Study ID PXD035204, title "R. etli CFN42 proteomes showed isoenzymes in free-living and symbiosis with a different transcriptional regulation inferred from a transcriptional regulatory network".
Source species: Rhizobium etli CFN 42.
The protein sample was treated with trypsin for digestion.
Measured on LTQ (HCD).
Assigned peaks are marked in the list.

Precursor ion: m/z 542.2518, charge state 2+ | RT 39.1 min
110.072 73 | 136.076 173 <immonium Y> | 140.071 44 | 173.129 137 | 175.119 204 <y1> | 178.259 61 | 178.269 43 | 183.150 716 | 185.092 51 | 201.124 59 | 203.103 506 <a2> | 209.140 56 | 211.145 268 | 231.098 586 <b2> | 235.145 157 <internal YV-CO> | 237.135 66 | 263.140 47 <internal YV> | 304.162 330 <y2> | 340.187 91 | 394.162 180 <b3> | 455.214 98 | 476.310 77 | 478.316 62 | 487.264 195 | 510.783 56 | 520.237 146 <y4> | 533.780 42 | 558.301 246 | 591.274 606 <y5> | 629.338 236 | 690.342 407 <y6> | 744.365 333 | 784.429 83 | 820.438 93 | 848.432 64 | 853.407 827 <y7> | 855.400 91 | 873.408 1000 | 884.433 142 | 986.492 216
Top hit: TEYVATDER
Assignment confidence: 0.99
Modifications: none
Matched intensity: 47%
Bonds covered: 6 of 8
Source protein: Formate dehydrogenase, alpha subunit protein (fdsA, Q2K3I3)
Residues: 805-813
Protein's organism: Rhizobium etli